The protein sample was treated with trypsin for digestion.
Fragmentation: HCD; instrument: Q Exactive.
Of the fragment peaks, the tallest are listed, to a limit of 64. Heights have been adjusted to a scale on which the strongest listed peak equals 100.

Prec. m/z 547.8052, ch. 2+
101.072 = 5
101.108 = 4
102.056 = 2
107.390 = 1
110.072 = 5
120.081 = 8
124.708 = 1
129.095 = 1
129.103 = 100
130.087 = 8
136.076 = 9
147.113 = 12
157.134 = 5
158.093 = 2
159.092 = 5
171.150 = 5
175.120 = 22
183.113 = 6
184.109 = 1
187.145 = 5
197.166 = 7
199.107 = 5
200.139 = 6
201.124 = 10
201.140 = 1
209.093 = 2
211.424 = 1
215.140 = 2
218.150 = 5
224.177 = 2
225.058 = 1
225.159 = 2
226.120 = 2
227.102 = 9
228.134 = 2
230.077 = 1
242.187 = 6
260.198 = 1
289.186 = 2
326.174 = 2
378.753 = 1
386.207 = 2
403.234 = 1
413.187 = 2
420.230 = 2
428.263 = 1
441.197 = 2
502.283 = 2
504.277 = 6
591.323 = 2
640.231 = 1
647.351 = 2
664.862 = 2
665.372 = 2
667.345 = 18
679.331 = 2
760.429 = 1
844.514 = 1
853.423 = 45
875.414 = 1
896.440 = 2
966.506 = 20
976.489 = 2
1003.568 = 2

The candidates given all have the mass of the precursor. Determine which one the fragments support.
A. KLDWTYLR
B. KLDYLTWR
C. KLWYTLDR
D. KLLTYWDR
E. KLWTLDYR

C, KLWYTLDR.

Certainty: 99%
Peak identities: 175.120: y1 | 403.234: y3 | 504.277: y4 | 667.345: y5 | 853.423: y6 | 966.506: y7 | 242.187: b2 | 428.263: b3 | 591.323: b4 | 158.093: y1-17 | 386.207: y3-17 | 224.177: b2-18 | 225.159: b2-17 | 101.108: a1 | 136.076: imm. Y | 159.092: imm. W